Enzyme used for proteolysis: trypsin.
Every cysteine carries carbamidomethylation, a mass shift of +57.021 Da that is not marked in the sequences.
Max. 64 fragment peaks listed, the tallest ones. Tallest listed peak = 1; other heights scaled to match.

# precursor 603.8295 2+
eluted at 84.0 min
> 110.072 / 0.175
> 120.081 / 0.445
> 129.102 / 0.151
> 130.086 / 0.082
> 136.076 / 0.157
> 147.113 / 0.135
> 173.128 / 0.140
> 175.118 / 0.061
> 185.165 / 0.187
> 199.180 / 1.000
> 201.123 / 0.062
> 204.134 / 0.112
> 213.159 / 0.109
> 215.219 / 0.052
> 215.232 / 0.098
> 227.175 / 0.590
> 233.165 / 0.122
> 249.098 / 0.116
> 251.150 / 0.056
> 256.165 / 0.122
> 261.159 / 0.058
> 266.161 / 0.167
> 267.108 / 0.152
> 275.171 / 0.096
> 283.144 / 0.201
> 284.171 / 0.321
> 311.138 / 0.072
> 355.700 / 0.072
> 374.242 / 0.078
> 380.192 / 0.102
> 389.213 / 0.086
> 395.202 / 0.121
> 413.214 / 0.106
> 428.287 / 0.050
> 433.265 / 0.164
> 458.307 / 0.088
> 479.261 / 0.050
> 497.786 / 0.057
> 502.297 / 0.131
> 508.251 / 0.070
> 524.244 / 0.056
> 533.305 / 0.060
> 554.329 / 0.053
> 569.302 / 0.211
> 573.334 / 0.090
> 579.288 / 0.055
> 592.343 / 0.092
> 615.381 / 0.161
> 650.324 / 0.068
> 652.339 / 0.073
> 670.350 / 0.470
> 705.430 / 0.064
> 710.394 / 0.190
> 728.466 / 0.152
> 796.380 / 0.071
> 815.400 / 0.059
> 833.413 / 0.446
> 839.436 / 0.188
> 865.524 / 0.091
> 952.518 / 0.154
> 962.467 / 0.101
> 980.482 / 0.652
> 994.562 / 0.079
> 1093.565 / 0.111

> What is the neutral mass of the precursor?
With 1.00728 as the proton mass, (m/z − 1.00728) × 2 = 1205.644 Da.

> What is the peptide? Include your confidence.
ILFYTGVEHK
ID confidence: near certain, 99%
Competing matches: none

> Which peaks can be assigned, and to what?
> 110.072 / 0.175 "Imm-H"
> 120.081 / 0.445 "Imm-F"
> 129.102 / 0.151 "y1-H2O"
> 130.086 / 0.082 "y1-NH3"
> 136.076 / 0.157 "Imm-Y"
> 147.113 / 0.135 "y1"
> 173.128 / 0.140 "unassigned"
> 175.118 / 0.061 "unassigned"
> 185.165 / 0.187 "unassigned"
> 199.180 / 1.000 "a2"
> 201.123 / 0.062 "unassigned"
> 204.134 / 0.112 "unassigned"
> 213.159 / 0.109 "unassigned"
> 215.219 / 0.052 "unassigned"
> 215.232 / 0.098 "unassigned"
> 227.175 / 0.590 "b2"
> 233.165 / 0.122 "internal-LF-CO"
> 249.098 / 0.116 "internal-EH-H2O"
> 251.150 / 0.056 "unassigned"
> 256.165 / 0.122 "unassigned"
> 261.159 / 0.058 "internal-LF"
> 266.161 / 0.167 "y2-H2O"
> 267.108 / 0.152 "internal-EH"
> 275.171 / 0.096 "unassigned"
> 283.144 / 0.201 "internal-FY-CO"
> 284.171 / 0.321 "y2"
> 311.138 / 0.072 "internal-FY"
> 355.700 / 0.072 "unassigned"
> 374.242 / 0.078 "b3"
> 380.192 / 0.102 "unassigned"
> 389.213 / 0.086 "unassigned"
> 395.202 / 0.121 "y3-H2O"
> 413.214 / 0.106 "y3"
> 428.287 / 0.050 "unassigned"
> 433.265 / 0.164 "unassigned"
> 458.307 / 0.088 "unassigned"
> 479.261 / 0.050 "unassigned"
> 497.786 / 0.057 "unassigned"
> 502.297 / 0.131 "unassigned"
> 508.251 / 0.070 "unassigned"
> 524.244 / 0.056 "unassigned"
> 533.305 / 0.060 "unassigned"
> 554.329 / 0.053 "unassigned"
> 569.302 / 0.211 "y5"
> 573.334 / 0.090 "unassigned"
> 579.288 / 0.055 "unassigned"
> 592.343 / 0.092 "unassigned"
> 615.381 / 0.161 "unassigned"
> 650.324 / 0.068 "unassigned"
> 652.339 / 0.073 "y6-H2O"
> 670.350 / 0.470 "y6"
> 705.430 / 0.064 "unassigned"
> 710.394 / 0.190 "unassigned"
> 728.466 / 0.152 "unassigned"
> 796.380 / 0.071 "unassigned"
> 815.400 / 0.059 "y7-H2O"
> 833.413 / 0.446 "y7"
> 839.436 / 0.188 "unassigned"
> 865.524 / 0.091 "unassigned"
> 952.518 / 0.154 "unassigned"
> 962.467 / 0.101 "y8-H2O"
> 980.482 / 0.652 "y8"
> 994.562 / 0.079 "unassigned"
> 1093.565 / 0.111 "y9"

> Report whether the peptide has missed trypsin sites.
Count: 0.

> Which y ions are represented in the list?
y1, y2, y3, y5, y6, y7, y8 and y9.

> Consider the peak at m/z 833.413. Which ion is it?
Identity of m/z 833.413: y7 - the last 7 residues (YTGVEHK), charge 1+.

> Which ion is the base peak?
The signal at m/z 199.180 is annotated a2: the first 2 residues (IL), charge 1+, minus CO.